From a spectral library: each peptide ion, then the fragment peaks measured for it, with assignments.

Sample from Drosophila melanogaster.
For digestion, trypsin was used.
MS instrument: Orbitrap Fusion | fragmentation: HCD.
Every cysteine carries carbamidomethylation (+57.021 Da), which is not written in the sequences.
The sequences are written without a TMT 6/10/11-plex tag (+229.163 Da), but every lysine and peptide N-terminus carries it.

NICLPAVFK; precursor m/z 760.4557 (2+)
110.071 , 167
120.081 , 116 "imm F"
136.076 , 95
159.092 , 42
165.389 , 35
169.097 , 76 "internal-PA"
173.149 , 57
175.156 , 46
176.159 , 84
185.857 , 37
186.153 , 53
188.159 , 133
190.365 , 42
197.128 , 37
227.956 , 105
227.966 , 48
229.166 , 35
230.170 , 814 "tag ion"
245.960 , 39
257.048 , 41
268.165 , 79 "internal-PAV"
274.122 , 58 "internal-IC"
288.202 , 36
316.218 , 189 "a(1)"
343.254 , 36
344.213 , 618 "b(1)"
345.197 , 45
376.275 , 373 "y(1)"
407.303 , 57
415.234 , 55 "internal-PAVF"
429.302 , 253 "a(2)"
456.313 , 43
457.297 , 312 "b(2)"
523.343 , 349 "y(2)"
526.317 , 183
545.343 , 36
589.332 , 216 "a(3)"
600.302 , 43 "b(3)-NH3"
604.396 , 35
617.327 , 784 "b(3)"
622.411 , 206 "y(3)"
626.557 , 37
632.376 , 73
639.402 , 111
693.450 , 72 "y(4)"
702.414 , 237 "a(4)"
730.411 , 559 "b(4)"
751.943 , 76 "precursor-NH3++"
790.440 , 47
790.501 , 999 "y(5)"
865.143 , 36
898.500 , 200 "b(6)"
903.587 , 134 "y(6)"
969.577 , 51 "a(7)"
997.570 , 137 "b(7)"
1049.409 , 37
1063.622 , 158 "y(7)"
1144.636 , 77 "b(8)"
1176.701 , 77 "y(8)"
1231.269 , 38
1252.457 , 41
1361.775 , 194
1364.794 , 72
1555.589 , 40
Estimated probability: 0.99

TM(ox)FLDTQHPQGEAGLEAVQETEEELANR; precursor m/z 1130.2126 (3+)
110.071 , 999 "imm H"
115.087 , 108
136.075 , 224
175.119 , 409 "y(1)"
190.053 , 81
226.118 , 237
227.955 , 134
227.966 , 143
230.170 , 387 "tag ion"
283.139 , 142 "internal-PQG"
303.223 , 74 "a(1)"
305.080 , 111
331.218 , 121 "b(1)"
340.150 , 171
360.199 , 99 "y(3)"
376.153 , 83
376.276 , 125
384.187 , 91
404.148 , 253
412.182 , 160 "internal-PQGE"
414.254 , 81 "b(2)-CH4SO"
473.282 , 164 "y(4)"
489.360 , 143
507.314 , 104
561.325 , 92 "b(3)-CH4SO"
602.326 , 80 "y(5)"
625.324 , 169 "b(3)"
648.388 , 102
674.408 , 121 "b(4)-CH4SO"
738.405 , 73 "b(4)"
783.890 , 87
789.433 , 326 "b(5)-CH4SO"
816.397 , 73
816.465 , 242
853.435 , 197 "b(5)"
873.008 , 99
890.482 , 127 "b(6)-CH4SO"
907.509 , 80
954.480 , 82 "b(6)"
961.459 , 81 "y(8)"
962.460 , 112
990.544 , 116
1018.541 , 345 "b(7)-CH4SO"
1082.537 , 215 "b(7)"
1091.502 , 109
1099.120 , 197
1127.600 , 149
1143.574 , 85
1155.597 , 191 "b(8)-CH4SO"
1201.530 , 74 "y(10)-NH3"
1218.559 , 158 "y(10)"
1219.571 , 183 "y(10) 13C"
1283.603 , 74
1318.628 , 147
1388.662 , 144 "y(12)"
1389.663 , 199 "y(12) 13C"
1517.703 , 125 "y(13)"
1518.704 , 162 "y(13) 13C"
1541.809 , 95
1631.930 , 306
1687.812 , 101 "y(15)"
1759.845 , 129
1945.910 , 152
3355.294 , 89
Estimated probability: 0.99

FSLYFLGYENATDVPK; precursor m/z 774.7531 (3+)
110.071 , 559
120.081 , 545 "imm F"
136.076 , 776 "imm Y"
158.092 , 62
159.092 , 60
169.097 , 156
171.076 , 89
175.119 , 103
193.097 , 105 "internal-GY-CO"
197.128 , 64 "internal-VP"
200.103 , 64
200.139 , 248
221.092 , 86 "internal-GY"
227.961 , 226
228.134 , 107
230.170 , 544 "tag ion"
282.181 , 72
288.155 , 62
293.112 , 76 "internal-YE"
339.130 , 107
344.213 , 89 "y(4)++"
376.275 , 519 "y(1)"
408.744 , 202
441.209 , 60
453.172 , 104
463.307 , 97
464.271 , 140 "b(2)"
473.328 , 999 "y(2)"
475.295 , 68
497.272 , 66
504.335 , 97
505.318 , 117
532.295 , 65
572.398 , 129 "y(3)"
577.354 , 276 "b(3)"
591.365 , 60
687.421 , 96 "y(4)"
690.433 , 65
691.434 , 69
703.990 , 89
740.418 , 434 "b(4)"
749.926 , 71
763.459 , 70
788.472 , 106 "y(5)"
789.502 , 87
806.424 , 64
814.934 , 397
817.486 , 67
834.492 , 199
835.495 , 221
859.495 , 100 "a(5)"
860.544 , 72
863.473 , 62
887.485 , 353 "b(5)"
896.016 , 65
971.608 , 83
972.606 , 164
1000.571 , 141 "b(6)"
1057.591 , 201 "b(7)"
1205.695 , 62
1390.767 , 81
1573.060 , 62
1628.867 , 80
2239.947 , 76
Estimated probability: 0.99